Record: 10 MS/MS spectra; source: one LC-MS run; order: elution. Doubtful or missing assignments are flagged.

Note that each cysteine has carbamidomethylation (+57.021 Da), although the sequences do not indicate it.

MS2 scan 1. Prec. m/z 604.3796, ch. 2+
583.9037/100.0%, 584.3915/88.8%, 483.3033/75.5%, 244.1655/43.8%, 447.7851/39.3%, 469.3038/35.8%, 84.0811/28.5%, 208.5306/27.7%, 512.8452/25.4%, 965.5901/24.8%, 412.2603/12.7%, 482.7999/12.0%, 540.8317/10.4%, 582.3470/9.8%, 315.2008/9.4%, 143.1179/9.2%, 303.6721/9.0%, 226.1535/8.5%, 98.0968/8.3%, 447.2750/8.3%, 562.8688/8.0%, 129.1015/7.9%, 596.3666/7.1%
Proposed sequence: unassigned

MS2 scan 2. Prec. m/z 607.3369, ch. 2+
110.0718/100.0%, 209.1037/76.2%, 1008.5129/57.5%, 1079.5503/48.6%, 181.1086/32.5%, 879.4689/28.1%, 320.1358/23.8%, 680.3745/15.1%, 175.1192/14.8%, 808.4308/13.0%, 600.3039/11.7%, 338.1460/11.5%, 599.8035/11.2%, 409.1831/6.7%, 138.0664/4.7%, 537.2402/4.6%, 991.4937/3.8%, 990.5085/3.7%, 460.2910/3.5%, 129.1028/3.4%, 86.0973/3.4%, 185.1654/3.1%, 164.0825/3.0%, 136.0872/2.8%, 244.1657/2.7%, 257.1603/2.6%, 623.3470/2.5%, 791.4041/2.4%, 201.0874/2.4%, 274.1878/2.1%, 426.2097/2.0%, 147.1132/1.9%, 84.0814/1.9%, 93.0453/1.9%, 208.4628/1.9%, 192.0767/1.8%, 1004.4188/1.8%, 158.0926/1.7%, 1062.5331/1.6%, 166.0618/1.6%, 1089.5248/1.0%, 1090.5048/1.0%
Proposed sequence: no peptide assigned

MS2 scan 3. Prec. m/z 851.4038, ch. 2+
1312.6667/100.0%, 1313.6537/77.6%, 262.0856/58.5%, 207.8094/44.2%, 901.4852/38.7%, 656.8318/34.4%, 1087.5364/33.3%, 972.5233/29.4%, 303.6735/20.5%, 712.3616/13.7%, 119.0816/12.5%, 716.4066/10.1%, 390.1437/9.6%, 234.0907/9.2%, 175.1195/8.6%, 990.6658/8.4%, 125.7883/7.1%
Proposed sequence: no confident match

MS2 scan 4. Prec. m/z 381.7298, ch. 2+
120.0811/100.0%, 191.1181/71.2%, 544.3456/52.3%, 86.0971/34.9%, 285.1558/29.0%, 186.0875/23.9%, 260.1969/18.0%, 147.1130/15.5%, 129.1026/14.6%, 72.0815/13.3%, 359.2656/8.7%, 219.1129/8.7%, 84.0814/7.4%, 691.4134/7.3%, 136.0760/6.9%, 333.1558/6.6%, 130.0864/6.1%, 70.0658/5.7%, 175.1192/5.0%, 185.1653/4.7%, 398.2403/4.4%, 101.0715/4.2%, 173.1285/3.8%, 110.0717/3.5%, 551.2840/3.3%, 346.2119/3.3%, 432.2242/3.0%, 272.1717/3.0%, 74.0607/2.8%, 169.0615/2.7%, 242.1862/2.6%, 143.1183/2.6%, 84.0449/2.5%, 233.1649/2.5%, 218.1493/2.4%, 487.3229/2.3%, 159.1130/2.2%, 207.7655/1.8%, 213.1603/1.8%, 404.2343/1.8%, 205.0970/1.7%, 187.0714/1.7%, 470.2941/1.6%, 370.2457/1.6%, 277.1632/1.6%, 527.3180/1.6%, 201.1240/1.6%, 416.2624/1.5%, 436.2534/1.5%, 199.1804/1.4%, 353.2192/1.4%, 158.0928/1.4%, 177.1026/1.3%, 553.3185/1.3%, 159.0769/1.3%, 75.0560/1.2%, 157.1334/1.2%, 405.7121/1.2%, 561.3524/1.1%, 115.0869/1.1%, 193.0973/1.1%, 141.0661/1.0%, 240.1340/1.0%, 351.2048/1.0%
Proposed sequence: AFGQVLK
Reliability: 95%
Formula: C36H59N9O9
Calculated monoisotopic mass: 761.4436 Da
Precursor mass error: +1.9 ppm
Order not shown by the fragments: none
What each peak is: imm V (72.0815); imm Q-NH3 (84.0449); imm K-NH3 (84.0814); imm L/I (86.0971); imm Q (101.0715); imm F (120.0811); y1-H2O (129.1026); y1-NH3 (130.0864); y1 (147.1130); internal-GQ-CO (158.0928); internal-FG-CO (177.1026); internal-VL-CO (185.1653); internal-GQ (186.0875); a2 (191.1181); internal-FG (205.0970); internal-VL (213.1603); b2 (219.1129); y2-H2O (242.1862); y2 (260.1969); internal-GQV (285.1558); internal-FGQ (333.1558); y6 2+ (346.2119); y3 (359.2656); internal-GQVL (398.2403); internal-FGQV (432.2242); y4-NH3 (470.2941); y4 (487.3229); y5-NH3 (527.3180); y5 (544.3456); y6 (691.4134)

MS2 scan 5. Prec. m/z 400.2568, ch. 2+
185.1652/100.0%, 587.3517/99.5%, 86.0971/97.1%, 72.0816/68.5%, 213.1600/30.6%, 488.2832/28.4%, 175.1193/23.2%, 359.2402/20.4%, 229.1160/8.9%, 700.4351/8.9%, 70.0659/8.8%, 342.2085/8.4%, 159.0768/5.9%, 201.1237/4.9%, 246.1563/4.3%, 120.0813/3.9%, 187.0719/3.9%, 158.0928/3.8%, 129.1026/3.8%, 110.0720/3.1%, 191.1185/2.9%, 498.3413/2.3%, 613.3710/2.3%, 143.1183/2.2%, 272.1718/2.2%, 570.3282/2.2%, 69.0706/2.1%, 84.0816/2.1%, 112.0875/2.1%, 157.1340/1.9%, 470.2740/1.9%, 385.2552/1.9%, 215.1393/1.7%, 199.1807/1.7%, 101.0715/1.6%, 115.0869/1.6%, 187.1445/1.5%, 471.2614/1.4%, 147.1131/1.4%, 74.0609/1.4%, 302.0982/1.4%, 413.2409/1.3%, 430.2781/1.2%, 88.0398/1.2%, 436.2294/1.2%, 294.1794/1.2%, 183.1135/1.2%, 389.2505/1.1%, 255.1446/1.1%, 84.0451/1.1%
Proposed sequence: VIVELAR
Reliability: 95%
Formula: C36H66N10O10
Calculated monoisotopic mass: 798.4963 Da
Precursor mass error: +3.4 ppm
Order not shown by the fragments: none
What each peak is: imm V (72.0816); imm E-H2O (84.0451); imm L/I (86.0971); imm R-NH3 (112.0875); y1-NH3 (158.0928); y1 (175.1193); a2 (185.1652); b2 (213.1600); y2 (246.1563); y5 2+ (294.1794); y3 (359.2402); internal-VELA (413.2409); y4-H2O (470.2740); y4-NH3 (471.2614); y4 (488.2832); y5-NH3 (570.3282); y5 (587.3517); y6 (700.4351)

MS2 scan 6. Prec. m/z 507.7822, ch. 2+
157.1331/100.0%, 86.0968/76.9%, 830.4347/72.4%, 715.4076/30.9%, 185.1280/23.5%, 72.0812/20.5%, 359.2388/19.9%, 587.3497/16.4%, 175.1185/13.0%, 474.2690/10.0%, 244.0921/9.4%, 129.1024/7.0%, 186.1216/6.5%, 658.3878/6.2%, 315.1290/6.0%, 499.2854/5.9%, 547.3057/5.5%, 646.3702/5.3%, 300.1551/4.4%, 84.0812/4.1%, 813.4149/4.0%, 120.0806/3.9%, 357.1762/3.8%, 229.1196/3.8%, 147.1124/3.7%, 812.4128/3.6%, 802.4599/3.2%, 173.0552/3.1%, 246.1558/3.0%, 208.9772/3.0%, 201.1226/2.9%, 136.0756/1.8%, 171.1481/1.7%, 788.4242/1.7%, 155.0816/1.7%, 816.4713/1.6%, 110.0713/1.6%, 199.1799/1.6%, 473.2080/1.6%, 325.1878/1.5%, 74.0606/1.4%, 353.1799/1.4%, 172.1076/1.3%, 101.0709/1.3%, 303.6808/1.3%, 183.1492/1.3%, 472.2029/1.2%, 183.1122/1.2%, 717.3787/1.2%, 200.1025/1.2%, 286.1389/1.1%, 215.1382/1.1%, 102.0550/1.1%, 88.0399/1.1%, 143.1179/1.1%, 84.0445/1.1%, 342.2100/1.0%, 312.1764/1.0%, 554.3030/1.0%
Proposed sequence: AIDGAIDLAR
Reliability: 99%
Formula: C43H75N13O15
Calculated monoisotopic mass: 1013.5506 Da
Precursor mass error: -0.7 ppm
Order not shown by the fragments: A1-I2
What each peak is: imm L/I (86.0968); imm D (88.0399); a2 (157.1331); internal-DG (173.0552); y1 (175.1185); b2 (185.1280); internal-ID-CO (201.1226); internal-ID (229.1196); internal-DGA (244.0921); y2 (246.1558); internal-IDG (286.1389); b3 (300.1551); y3-NH3 (342.2100); b4 (357.1762); y3 (359.2388); y4 (474.2690); y5 (587.3497); y6 (658.3878); y7 (715.4076); y8-NH3 (813.4149); y8 (830.4347)

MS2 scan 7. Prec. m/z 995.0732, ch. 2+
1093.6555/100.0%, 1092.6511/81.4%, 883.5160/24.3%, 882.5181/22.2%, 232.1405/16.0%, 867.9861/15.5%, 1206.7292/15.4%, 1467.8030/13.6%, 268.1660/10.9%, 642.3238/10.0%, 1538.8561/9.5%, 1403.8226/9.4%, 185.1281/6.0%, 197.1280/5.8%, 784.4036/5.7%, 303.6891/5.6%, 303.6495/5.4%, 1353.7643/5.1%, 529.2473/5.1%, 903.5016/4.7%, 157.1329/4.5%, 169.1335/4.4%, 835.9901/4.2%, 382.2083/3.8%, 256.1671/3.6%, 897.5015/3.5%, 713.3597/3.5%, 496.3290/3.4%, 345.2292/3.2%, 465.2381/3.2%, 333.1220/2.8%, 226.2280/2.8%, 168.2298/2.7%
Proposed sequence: unidentified

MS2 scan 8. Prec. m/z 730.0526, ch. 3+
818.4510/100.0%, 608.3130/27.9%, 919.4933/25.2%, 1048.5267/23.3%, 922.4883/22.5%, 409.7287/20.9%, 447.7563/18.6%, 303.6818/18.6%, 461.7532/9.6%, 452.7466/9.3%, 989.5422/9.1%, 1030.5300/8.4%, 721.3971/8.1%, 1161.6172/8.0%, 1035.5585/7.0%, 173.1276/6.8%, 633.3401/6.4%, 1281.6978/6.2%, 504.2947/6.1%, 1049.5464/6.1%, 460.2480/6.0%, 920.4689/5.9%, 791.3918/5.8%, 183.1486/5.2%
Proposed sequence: no confident match

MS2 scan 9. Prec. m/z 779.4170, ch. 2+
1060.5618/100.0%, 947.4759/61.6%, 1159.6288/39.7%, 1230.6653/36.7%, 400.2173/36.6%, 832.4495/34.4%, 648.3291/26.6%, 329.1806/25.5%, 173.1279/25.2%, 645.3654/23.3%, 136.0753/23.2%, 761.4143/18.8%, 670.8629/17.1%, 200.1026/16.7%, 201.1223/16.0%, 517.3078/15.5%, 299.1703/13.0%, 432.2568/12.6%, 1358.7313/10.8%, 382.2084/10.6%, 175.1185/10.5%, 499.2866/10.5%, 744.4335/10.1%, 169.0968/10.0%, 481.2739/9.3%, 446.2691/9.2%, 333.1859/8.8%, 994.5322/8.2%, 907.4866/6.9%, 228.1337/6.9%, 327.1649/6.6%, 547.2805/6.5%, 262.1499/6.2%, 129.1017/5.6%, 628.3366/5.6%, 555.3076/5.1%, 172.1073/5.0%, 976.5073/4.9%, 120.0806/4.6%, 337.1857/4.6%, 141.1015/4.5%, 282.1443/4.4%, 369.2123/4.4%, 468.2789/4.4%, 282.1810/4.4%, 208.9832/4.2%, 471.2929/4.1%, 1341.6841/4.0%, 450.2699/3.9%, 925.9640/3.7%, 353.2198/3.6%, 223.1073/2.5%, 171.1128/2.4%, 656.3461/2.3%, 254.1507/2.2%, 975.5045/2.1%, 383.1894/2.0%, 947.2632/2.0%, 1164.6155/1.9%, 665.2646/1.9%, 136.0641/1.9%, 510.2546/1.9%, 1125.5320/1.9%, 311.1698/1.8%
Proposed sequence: none found

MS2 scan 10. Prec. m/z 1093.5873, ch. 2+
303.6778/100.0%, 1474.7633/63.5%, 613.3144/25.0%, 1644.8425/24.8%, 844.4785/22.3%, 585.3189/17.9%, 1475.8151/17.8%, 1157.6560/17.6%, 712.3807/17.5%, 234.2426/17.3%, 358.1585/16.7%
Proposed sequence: EDILAAVEGMTVLELNELVK
Reliability: 90%
Formula: C96H164N22O33S
Calculated monoisotopic mass: 2185.1552 Da
Precursor mass error: +2.2 ppm
Order not shown by the fragments: E1-I3, L4-A5, E8-M10, T11-L13, E14-K20
What each peak is: b3 (358.1585); y5-NH3 (585.3189); b6 (613.3144); b7 (712.3807); y7 (844.4785); y10 (1157.6560); y13 (1474.7633); y15 (1644.8425)

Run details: The sample was sourced from Burkholderia sp. H5.7(2011). Conditions of this sample: strain: SRS-46; genome: SAMN08567954; material: cells; treatment: untreated (no uranium); dose: 0 µM uranium; time: 1 day; medium: 4 M medium with 0.04% yeast extract. The peptides come from proteins digested with trypsin. Data acquired on Q Exactive.